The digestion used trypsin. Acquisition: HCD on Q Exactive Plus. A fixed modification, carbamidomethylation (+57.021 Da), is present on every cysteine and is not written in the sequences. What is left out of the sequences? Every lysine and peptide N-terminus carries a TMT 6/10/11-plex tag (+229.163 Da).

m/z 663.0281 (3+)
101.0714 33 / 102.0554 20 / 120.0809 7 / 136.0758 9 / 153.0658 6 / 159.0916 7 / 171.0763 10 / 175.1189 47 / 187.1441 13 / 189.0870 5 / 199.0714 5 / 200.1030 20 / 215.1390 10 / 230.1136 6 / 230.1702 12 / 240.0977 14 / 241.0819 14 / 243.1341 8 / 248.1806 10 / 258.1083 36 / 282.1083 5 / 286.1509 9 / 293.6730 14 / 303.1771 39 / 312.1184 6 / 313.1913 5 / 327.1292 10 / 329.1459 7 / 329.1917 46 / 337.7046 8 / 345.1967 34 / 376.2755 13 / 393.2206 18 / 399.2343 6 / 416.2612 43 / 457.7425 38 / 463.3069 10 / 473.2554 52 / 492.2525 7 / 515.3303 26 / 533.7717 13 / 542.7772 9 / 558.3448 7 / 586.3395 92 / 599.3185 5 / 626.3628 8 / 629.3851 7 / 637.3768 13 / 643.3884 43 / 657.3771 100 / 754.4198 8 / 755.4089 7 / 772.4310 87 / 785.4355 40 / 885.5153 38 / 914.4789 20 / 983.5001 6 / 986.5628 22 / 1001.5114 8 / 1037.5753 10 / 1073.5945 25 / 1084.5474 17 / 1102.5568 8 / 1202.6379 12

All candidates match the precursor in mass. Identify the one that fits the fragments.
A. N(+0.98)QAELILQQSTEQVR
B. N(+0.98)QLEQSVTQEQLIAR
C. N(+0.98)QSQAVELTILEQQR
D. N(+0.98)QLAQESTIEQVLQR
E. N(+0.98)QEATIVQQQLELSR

Final answer: D, N(+0.98)QLAQESTIEQVLQR. The counts of b and y ions that match are 3 for A, 4 for B, 4 for C, 18 for D and 3 for E.

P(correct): 99%
Ions assigned: 101.0714 -> Q immonium; 102.0554 -> E immonium; 171.0763 -> internal-ST-H2O; 175.1189 -> y1; 187.1441 -> internal-TI-CO; 189.0870 -> internal-ST; 200.1030 -> internal-AQ; 215.1390 -> internal-TI; 230.1136 -> internal-QE-CO; 230.1702 -> tag ion; 240.0977 -> internal-QE-H2O; 243.1341 -> internal-IE; 258.1083 -> internal-QE; 286.1509 -> y2-NH3; 303.1771 -> y2; 329.1459 -> internal-AQE; 345.1967 -> b1; 399.2343 -> y3-NH3; 416.2612 -> y3; 473.2554 -> b2; 515.3303 -> y4; 558.3448 -> a3; 586.3395 -> b3; 626.3628 -> y5-NH3; 629.3851 -> a4; 643.3884 -> y5; 657.3771 -> b4; 754.4198 -> y6-H2O; 755.4089 -> y6-NH3; 772.4310 -> y6; 785.4355 -> b5; 885.5153 -> y7; 914.4789 -> b6; 983.5001 -> b7-H2O; 986.5628 -> y8; 1001.5114 -> b7; 1073.5945 -> y9; 1084.5474 -> b8-H2O; 1102.5568 -> b8; 1202.6379 -> y10